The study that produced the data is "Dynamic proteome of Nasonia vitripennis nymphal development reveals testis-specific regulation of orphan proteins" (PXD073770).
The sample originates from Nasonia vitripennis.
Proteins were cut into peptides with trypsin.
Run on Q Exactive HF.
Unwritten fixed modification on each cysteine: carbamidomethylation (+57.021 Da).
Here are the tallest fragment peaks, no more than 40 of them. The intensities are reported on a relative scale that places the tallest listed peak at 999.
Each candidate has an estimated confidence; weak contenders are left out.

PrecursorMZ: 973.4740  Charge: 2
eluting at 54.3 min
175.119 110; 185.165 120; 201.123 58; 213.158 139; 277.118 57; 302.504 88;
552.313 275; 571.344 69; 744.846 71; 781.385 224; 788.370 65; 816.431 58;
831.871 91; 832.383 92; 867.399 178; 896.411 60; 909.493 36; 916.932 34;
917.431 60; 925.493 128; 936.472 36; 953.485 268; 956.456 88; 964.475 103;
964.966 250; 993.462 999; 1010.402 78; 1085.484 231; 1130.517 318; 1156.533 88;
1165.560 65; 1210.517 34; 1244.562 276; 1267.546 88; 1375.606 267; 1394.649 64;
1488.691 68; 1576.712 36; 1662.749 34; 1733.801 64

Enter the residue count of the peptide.
17 residues long.

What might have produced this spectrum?
LVASSLMNHPDNDYLTR (99%)

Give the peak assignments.
175.119 (y1), 185.165 (a2), 201.123 (int(SL)), 213.158 (b2), 552.313 (y4), 571.344 (b6), 744.846 (y12 2+), 781.385 (y6), 788.370 (y13 2+), 816.431 (b8), 831.871 (y14 2+), 867.399 (y15 2+), 896.411 (y7), 916.932 (y16 2+), 917.431 (y16 2+ M+1), 925.493 (a9), 953.485 (b9), 964.475 (parent-H2O 2+), 964.966 (parent-NH3 2+), 993.462 (y8), 1130.517 (y9), 1165.560 (b11), 1244.562 (y10), 1375.606 (y11), 1394.649 (b13), 1488.691 (y12), 1662.749 (y14), 1733.801 (y15)